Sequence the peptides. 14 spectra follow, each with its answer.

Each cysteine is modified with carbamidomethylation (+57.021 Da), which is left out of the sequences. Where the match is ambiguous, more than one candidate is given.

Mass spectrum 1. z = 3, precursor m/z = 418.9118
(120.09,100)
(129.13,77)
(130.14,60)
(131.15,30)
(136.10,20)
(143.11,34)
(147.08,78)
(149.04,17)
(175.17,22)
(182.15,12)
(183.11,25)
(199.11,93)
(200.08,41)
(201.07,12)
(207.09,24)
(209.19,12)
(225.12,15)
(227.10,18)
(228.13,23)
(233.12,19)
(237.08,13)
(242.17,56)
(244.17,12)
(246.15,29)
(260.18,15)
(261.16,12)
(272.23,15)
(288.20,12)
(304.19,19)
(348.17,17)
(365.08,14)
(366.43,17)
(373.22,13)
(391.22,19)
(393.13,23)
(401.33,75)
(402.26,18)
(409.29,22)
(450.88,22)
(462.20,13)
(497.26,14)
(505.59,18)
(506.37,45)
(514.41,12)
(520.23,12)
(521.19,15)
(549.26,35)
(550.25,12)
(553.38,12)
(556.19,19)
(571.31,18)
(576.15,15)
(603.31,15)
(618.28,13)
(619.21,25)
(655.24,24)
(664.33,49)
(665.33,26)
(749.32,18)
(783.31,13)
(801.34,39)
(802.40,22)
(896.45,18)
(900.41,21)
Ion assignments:
y1 +K 147.08
y2 +V 246.15
y3 +F 393.13
y5 +GV 549.26
y6 +N(deam) 664.33
y7 +H 801.34
y7²⁺ 401.33
y8 +V 900.41
y8²⁺ 450.88
y10²⁺ +LQ 571.31
b2 +LL 227.10
y1-H2O 129.13
y2-H2O 228.13
a2 199.11
imm(F) 120.09
y5 M+1 550.25
y6 M+1 665.33
y7 M+1 802.40
Call: LLQVHN(deam)GVFVK - 99%

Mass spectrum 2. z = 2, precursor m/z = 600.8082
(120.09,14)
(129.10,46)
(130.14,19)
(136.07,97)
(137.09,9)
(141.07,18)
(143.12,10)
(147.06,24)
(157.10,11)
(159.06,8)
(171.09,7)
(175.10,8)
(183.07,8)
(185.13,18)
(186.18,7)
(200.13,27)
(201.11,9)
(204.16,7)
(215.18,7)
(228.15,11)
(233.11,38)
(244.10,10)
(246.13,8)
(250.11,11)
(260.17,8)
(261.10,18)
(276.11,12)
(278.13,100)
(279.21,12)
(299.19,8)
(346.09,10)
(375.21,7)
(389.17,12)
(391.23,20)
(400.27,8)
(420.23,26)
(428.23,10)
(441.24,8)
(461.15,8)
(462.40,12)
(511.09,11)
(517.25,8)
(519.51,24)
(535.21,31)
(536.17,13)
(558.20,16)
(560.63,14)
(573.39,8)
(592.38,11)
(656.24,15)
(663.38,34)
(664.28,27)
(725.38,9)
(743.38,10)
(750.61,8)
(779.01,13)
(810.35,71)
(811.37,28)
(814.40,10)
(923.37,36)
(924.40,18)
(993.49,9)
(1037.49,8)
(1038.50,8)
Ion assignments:
y1 +K 147.06
y3 +CL 420.23
y4 +D 535.21
y5 +K 663.38
y6 +F 810.35
y8 +NI 1037.49
b2 +YN 278.13
b3 +I 391.23
y1-H2O 129.10
y4-H2O 517.25
b2-NH3 261.10
a2 250.11
y7 or b7-H2O 923.37
imm(F) 120.09
y4 M+1 536.17
y6 M+1 811.37
Call: YNIFKDCLK - 99%

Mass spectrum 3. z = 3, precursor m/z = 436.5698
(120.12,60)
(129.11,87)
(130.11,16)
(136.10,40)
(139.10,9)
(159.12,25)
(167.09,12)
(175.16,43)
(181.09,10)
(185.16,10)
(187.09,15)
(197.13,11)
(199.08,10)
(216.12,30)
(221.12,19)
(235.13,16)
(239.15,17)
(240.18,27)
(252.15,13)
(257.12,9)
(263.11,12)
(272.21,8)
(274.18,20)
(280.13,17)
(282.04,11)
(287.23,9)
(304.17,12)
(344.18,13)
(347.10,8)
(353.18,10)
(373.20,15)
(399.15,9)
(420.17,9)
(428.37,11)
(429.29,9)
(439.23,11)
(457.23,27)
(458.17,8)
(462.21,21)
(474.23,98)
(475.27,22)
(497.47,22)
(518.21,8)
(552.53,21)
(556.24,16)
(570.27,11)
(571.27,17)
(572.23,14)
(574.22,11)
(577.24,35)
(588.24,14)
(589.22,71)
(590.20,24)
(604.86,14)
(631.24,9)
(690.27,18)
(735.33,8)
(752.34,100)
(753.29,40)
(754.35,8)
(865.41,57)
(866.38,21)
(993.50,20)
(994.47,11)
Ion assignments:
y1 +R 175.16
y2 +E 304.17
y4 +GI 474.23
y5 +N(deam) 589.22
y6 +Y 752.34
y7 +I 865.41
y8 +K 993.50
y8²⁺ 497.47
y10²⁺ +SQ 604.86
b2 +VS 187.09
b5 +QKI 556.24
y4-NH3 457.23
y6-NH3 735.33
a2 159.12
imm(Y) 136.10
y4-NH3 M+1 458.17
y4 M+1 475.27
y5 M+1 590.20
y6 M+1 753.29
y7 M+1 866.38
y8 M+1 994.47
Call: VSQKIYN(deam)GIER - 99%

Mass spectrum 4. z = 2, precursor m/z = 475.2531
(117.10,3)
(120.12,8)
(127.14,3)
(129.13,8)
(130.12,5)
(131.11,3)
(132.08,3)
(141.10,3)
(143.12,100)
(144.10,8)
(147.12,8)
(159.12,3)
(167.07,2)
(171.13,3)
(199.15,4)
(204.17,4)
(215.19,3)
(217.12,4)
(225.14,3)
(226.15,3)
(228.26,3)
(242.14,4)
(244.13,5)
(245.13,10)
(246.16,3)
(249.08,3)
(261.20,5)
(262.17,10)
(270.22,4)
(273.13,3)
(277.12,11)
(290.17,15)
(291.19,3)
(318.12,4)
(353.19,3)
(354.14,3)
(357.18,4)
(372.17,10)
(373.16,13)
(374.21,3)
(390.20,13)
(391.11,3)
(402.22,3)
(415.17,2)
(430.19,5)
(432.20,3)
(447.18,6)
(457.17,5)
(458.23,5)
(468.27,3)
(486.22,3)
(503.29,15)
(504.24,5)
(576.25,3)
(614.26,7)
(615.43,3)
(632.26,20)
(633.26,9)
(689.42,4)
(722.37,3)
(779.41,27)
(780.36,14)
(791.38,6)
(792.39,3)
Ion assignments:
y1 +K 147.12
y2 +N 261.20
y3 +G 318.12
y4 +E 447.18
b2 +Q(deam)F 277.12
b3 +L 390.20
b4 +I 503.29
b5 +E 632.26
b6 +G 689.42
y1-H2O 129.13
y2-NH3 244.13
y4-NH3 430.19
b3-H2O 372.17
b3-NH3 373.16
b4-NH3 486.22
b5-H2O 614.26
a2 249.08
imm(F) 120.12
b3-NH3 M+1 374.21
b3 M+1 391.11
b4 M+1 504.24
b5-H2O M+1 615.43
b5 M+1 633.26
Call: Q(deam)FLIEGNK - 99%

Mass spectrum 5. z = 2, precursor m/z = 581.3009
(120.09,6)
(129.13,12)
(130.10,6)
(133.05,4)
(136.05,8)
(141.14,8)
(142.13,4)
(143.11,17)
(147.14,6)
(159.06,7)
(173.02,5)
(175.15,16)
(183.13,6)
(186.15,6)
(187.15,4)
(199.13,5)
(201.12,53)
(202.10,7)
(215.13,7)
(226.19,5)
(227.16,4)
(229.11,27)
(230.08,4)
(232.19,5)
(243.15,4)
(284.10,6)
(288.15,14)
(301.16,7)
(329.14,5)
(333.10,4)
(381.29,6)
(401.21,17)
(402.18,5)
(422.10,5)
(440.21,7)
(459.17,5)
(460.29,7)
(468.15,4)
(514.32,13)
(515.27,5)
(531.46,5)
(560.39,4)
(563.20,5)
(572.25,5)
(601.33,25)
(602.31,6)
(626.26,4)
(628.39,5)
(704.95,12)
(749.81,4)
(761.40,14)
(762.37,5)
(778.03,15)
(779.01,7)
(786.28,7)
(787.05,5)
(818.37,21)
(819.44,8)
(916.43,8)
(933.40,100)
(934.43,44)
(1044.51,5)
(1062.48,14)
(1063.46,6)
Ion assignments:
y1 +R 175.15
y2 +I 288.15
y4 +LL 514.32
y5 +S 601.33
y5²⁺ 301.16
y6 +C 761.40
y7 +G 818.37
y8 +N(deam) 933.40
y9 +E 1062.48
b2 +VE 229.11
y8-NH3 916.43
y9-H2O 1044.51
a2 201.12
y3 or b4 401.21
parent-H2O²⁺ 572.25
y4 M+1 515.27
y5 M+1 602.31
y6 M+1 762.37
y7 M+1 819.44
y8 M+1 934.43
y9 M+1 1063.46
Call: VEN(deam)GCSLLIR - 99%

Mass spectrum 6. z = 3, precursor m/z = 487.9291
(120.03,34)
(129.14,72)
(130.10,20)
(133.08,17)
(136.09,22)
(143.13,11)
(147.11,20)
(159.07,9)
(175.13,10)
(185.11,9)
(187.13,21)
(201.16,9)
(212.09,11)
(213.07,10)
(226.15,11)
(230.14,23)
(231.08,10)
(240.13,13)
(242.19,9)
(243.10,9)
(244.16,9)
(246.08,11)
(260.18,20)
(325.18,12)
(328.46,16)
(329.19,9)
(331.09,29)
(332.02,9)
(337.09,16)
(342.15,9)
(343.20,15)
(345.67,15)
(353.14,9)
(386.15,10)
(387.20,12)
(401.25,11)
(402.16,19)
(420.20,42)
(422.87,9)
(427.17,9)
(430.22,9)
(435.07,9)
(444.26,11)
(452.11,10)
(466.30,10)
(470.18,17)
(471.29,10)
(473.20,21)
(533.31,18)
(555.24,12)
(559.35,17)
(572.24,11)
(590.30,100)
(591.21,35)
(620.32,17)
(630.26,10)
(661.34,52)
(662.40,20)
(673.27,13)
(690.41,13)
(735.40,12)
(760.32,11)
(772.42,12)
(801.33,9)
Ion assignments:
y1 +K 147.11
y2 +L 260.18
y3 +C 420.20
y4 +L 533.31
y5 +G 590.30
y6 +A 661.34
y6²⁺ 331.09
b2 +TK 230.14
b3 +I 343.20
b4 +S 430.22
b5 +E 559.35
b6 +N 673.27
b6²⁺ 337.09
b7 +Q 801.33
b7²⁺ 401.25
y1-H2O 129.14
y2-H2O 242.19
b2-H2O 212.09
b3-H2O 325.18
y5 M+1 591.21
y6 M+1 662.40
Call: TKISENQAGLCLK - 99%

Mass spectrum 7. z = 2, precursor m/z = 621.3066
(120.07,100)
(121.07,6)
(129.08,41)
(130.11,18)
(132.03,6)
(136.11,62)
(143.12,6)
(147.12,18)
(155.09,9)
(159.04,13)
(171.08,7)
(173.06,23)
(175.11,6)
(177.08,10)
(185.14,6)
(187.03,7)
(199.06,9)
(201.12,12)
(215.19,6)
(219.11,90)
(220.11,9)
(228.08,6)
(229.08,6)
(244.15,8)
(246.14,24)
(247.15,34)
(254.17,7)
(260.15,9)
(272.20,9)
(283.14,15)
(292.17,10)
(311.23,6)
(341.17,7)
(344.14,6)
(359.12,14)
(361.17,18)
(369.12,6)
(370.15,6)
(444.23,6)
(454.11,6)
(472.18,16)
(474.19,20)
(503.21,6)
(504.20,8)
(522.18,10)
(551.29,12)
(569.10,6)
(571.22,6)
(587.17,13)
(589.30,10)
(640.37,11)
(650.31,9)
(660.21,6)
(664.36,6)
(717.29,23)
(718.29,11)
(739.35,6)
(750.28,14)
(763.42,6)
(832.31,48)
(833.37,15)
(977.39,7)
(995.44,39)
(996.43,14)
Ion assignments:
y1 +K 147.12
y2 +V 246.14
y3 +D 361.17
y4 +I 474.19
y5 +D 589.30
y6 +A 660.21
y7 +G 717.29
y7²⁺ 359.12
y8 +N(deam) 832.31
y9 +Y 995.44
b2 +VF 247.15
b9 996.43
y1-H2O 129.08
y2-H2O 228.08
y3-NH3 344.14
y5-H2O 571.22
y9-H2O 977.39
b7-H2O 750.28
a2 219.11
imm(F) 120.07
imm(Y) 136.11
y7 M+1 718.29
y8 M+1 833.37
Call: VFYN(deam)GADIDVK - 99%

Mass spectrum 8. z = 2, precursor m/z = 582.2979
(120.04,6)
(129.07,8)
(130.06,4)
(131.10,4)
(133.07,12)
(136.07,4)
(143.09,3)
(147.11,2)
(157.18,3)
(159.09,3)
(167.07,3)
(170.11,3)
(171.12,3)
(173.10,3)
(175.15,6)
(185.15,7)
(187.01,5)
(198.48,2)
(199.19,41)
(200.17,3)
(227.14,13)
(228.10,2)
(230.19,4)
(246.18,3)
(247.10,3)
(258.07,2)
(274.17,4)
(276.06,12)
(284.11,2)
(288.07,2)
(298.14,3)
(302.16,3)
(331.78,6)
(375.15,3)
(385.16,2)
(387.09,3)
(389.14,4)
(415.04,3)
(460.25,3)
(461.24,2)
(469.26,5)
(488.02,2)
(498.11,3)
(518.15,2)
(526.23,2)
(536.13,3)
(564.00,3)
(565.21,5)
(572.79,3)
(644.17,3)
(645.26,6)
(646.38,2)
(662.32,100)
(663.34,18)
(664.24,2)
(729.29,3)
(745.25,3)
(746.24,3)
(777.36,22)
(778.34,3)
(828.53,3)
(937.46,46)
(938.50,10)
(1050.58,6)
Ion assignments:
y1 +R 175.15
y2 +L 288.07
y4 +YN 565.21
y5 +P 662.32
y6 +D 777.36
y7 +C 937.46
y8 +L 1050.58
b2 +LL 227.14
b3 +C 387.09
y1-H2O 157.18
y3-NH3 385.16
a2 199.19
imm(Y) 136.07
y5 M+1 663.34
y6 M+1 778.34
y7 M+1 938.50
Call: LLCDPYNLR - 99%

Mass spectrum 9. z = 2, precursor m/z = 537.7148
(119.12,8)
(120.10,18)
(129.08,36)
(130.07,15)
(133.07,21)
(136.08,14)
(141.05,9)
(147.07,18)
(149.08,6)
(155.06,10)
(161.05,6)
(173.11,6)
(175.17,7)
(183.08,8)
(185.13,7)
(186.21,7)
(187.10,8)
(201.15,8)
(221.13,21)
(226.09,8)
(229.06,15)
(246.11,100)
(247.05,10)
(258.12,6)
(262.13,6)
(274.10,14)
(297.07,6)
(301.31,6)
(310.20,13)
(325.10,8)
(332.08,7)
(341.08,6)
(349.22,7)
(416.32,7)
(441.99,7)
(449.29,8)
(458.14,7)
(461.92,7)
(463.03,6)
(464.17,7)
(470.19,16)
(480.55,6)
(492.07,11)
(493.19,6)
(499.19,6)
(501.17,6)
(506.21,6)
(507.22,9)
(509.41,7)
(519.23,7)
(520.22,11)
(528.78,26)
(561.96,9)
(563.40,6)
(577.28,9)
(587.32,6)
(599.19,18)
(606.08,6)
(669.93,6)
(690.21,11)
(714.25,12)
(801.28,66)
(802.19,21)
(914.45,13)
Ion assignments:
y1 +K 147.07
y2 +Y 310.20
y3 +C 470.19
y4 +E 599.19
y5 +D 714.25
y6 +S 801.28
y7 +L 914.45
b2 +CL 274.10
y1-H2O 129.08
b4-H2O 458.14
b5-H2O 587.32
a1 133.07
a2 246.11
parent-H2O²⁺ 528.78
imm(Y) 136.08
y6 M+1 802.19
Call: CLSDECYK - 99%

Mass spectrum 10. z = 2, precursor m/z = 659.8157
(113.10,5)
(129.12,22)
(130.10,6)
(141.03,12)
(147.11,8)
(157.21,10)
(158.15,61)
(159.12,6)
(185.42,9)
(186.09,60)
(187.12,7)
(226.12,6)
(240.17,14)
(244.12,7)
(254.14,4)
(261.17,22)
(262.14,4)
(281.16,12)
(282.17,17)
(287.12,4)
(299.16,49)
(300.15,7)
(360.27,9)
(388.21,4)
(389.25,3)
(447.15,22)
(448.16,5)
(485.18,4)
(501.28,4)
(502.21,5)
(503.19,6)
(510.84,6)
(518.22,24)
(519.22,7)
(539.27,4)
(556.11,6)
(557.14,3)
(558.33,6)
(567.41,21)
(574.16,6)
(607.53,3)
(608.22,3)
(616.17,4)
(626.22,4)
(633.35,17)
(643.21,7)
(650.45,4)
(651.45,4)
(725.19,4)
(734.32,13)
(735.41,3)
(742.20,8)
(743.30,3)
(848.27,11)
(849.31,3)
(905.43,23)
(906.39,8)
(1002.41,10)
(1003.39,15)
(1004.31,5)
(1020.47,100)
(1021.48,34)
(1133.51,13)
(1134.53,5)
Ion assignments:
y1 +K 147.11
y2 +N 261.17
y3 +V 360.27
y4 +S 447.15
y5 +A 518.22
y6 +D 633.35
y7 +T 734.32
y8 +N 848.27
y9 +G 905.43
y10 +N(deam) 1020.47
y10²⁺ 510.84
y11 +L 1133.51
y11²⁺ 567.41
b2 +NA 186.09
b3 +L 299.16
y1-H2O 129.12
y2-NH3 244.12
y5-NH3 501.28
y10-H2O 1002.41
y10-NH3 1003.39
b3-H2O 281.16
b3-NH3 282.17
a2 158.15
y4 M+1 448.16
y5 M+1 519.22
y7 M+1 735.41
y8 M+1 849.31
y9 M+1 906.39
y10-NH3 M+1 1004.31
y10 M+1 1021.48
y11 M+1 1134.53
Call: NALN(deam)GNTDASVNK - 90% or NALNGN(deam)TDASVNK - 10%

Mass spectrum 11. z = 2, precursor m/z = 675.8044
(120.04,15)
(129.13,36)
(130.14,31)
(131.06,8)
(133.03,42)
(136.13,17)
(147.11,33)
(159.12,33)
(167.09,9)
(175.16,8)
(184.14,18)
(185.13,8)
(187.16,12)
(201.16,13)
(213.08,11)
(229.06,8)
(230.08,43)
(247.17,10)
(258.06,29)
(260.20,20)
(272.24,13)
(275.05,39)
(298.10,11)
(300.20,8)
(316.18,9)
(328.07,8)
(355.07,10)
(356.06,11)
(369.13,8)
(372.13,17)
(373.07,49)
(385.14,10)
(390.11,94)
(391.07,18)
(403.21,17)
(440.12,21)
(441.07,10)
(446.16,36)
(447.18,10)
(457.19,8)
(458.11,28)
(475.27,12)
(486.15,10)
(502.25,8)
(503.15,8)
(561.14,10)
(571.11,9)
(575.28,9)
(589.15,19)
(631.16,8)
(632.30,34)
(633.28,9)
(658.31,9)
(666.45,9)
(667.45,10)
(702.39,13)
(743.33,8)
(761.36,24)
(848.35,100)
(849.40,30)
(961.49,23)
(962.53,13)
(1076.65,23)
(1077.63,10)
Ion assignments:
y1 +K 147.11
y2 +I 260.20
y3 +W 446.16
y4 +E 575.28
y5 +G 632.30
y6 +E 761.36
y7 +S 848.35
y8 +I 961.49
y9 +D 1076.65
b2 +CN 275.05
b3 +D 390.11
b4 +I 503.15
y1-H2O 129.13
y6-H2O 743.33
b2-NH3 258.06
b3-NH3 373.07
b4-NH3 486.15
a1 133.03
a2 247.17
a4 475.27
b3-H2O or y6-H2O²⁺ 372.13
imm(W) 159.12
b3 M+1 391.07
y3 M+1 447.18
y5 M+1 633.28
y7 M+1 849.40
y8 M+1 962.53
y9 M+1 1077.63
Call: CNDISEGEWIK - 99%

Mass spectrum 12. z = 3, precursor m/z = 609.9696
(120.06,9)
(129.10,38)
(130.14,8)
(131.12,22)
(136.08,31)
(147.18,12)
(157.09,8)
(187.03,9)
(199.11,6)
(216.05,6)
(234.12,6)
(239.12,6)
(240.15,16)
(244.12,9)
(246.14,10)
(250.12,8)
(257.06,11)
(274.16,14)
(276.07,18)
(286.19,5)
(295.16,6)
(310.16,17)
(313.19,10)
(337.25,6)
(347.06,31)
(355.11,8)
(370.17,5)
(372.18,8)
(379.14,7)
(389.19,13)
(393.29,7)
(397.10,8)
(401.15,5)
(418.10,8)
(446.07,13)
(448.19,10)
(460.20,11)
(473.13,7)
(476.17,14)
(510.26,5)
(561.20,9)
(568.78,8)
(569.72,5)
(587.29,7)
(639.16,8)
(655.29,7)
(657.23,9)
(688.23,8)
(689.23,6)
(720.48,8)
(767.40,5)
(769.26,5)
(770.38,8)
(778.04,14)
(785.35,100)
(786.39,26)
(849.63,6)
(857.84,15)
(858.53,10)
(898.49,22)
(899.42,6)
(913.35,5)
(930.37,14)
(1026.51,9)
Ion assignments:
y1 +K 147.18
y2 +Y 310.16
y3 +Y 473.13
y4 +N 587.29
y5 +T 688.23
y6 +P 785.35
y7 +I 898.49
y12²⁺ 720.48
y13²⁺ +D 778.04
y14²⁺ +C 857.84
b2 +IC 274.16
b3 +D 389.19
b4 +A 460.20
b8 930.37
y1-H2O 129.10
y6-H2O 767.40
y9-H2O²⁺ 568.78
a2 246.14
y8 or b9-NH3 1026.51
imm(Y) 136.08
y6 M+1 786.39
y7 M+1 899.42
Call: ICDAVDQKIPTNYYK - 99%

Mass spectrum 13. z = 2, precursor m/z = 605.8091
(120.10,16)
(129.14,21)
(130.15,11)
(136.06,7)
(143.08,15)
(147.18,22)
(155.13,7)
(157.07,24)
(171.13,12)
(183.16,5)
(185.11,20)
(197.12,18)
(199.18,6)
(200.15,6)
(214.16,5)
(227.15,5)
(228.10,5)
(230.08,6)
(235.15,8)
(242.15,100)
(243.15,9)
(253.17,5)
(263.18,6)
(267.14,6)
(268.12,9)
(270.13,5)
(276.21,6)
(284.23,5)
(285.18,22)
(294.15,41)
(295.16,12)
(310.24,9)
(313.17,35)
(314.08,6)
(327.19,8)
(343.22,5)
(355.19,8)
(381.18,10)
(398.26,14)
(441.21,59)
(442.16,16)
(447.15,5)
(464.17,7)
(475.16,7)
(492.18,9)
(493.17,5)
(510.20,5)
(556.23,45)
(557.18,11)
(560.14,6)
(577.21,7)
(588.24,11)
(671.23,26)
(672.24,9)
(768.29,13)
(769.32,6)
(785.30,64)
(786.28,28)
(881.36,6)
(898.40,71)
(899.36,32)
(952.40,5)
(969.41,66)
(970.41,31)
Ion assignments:
y1 +K 147.18
y2 +F 294.15
y3 +F 441.21
y4 +N(deam) 556.23
y5 +D 671.23
y6 +N 785.30
y7 +L 898.40
y8 +A 969.41
b3 +AGL 242.15
b4 +A 313.17
y2-H2O 276.21
y6-NH3 768.29
y7-NH3 881.36
y8-NH3 952.40
a3 214.16
a4 285.18
a5 398.26
b2 or y1-H2O 129.14
imm(F) 120.10
y3 M+1 442.16
y4 M+1 557.18
y5 M+1 672.24
y6-NH3 M+1 769.32
y6 M+1 786.28
y7 M+1 899.36
y8 M+1 970.41
Call: AGLALNDN(deam)FFK - 99%

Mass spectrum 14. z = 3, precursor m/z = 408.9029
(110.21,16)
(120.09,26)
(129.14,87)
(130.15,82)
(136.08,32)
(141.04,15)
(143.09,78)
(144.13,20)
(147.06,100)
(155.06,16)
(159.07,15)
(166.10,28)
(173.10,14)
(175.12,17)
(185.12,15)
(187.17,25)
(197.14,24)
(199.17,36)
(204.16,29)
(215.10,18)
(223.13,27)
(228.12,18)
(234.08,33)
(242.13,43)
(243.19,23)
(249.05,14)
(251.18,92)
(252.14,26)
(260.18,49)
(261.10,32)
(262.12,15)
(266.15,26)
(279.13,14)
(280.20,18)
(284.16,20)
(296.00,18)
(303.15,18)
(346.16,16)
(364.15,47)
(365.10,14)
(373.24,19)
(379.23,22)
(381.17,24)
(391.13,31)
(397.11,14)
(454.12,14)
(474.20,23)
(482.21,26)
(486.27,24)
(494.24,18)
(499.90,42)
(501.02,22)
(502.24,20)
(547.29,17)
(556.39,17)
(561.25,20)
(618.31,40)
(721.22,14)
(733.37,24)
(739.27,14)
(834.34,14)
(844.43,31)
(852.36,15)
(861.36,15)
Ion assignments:
y1 +K 147.06
y2 +I 260.18
y3 +L 373.24
y5 +ST 561.25
y6 +G 618.31
y7 +N(deam) 733.37
y8 +Q 861.36
y9²⁺ +H 499.90
y10²⁺ +L 556.39
b3 +LLH 364.15
b8 852.36
y1-H2O 129.14
y2-H2O 242.13
b3-H2O 346.16
a2 199.17
y4 or b4-H2O 474.20
imm(H) 110.21
b3 M+1 365.10
Call: LLHQN(deam)GSTLIK - 98%

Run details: Species: Plasmodium berghei anka. Expect fragment mass errors of up to 0.5 m/z.